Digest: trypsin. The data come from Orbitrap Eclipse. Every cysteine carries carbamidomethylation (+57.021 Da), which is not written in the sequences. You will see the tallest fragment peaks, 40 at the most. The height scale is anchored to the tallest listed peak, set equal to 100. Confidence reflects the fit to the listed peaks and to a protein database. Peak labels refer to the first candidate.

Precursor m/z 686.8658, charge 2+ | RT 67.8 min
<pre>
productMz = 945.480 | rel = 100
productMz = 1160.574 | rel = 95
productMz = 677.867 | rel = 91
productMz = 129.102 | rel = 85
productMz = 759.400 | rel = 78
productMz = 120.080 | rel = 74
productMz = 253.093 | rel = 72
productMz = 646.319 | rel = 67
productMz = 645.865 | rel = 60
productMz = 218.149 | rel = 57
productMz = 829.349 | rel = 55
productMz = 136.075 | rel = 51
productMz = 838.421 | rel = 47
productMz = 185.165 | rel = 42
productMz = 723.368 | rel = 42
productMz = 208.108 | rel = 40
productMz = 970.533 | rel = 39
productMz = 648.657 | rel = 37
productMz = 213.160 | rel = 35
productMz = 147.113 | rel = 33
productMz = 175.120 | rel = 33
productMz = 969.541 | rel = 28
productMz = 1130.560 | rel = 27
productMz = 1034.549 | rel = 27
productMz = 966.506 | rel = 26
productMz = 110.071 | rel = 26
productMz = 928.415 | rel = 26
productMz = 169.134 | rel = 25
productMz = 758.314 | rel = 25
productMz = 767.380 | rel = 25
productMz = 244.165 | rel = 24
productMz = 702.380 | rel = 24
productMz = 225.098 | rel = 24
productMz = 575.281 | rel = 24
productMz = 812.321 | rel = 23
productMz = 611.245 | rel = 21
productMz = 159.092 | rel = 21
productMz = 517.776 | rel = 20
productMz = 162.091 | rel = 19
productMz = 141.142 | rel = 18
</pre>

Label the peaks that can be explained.
m/z 175.120: y(1) +R
m/z 575.281: y(5)
m/z 646.319: y(6) +A
m/z 759.400: y(7) +L
m/z 945.480: y(8) +W
m/z 1160.574: y(10) +SQ
m/z 213.160: b(2) +LV
m/z 185.165: a(2)
m/z 677.867: precursor-H2O++
m/z 159.092: Imm-W

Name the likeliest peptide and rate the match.
LVSQWLAAEEAR
Estimated confidence: very high

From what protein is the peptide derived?
ubiquitinyl hydrolase 1 (TGME49_315860, S8ETM4), residues 3618 to 3629.

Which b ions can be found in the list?
b2.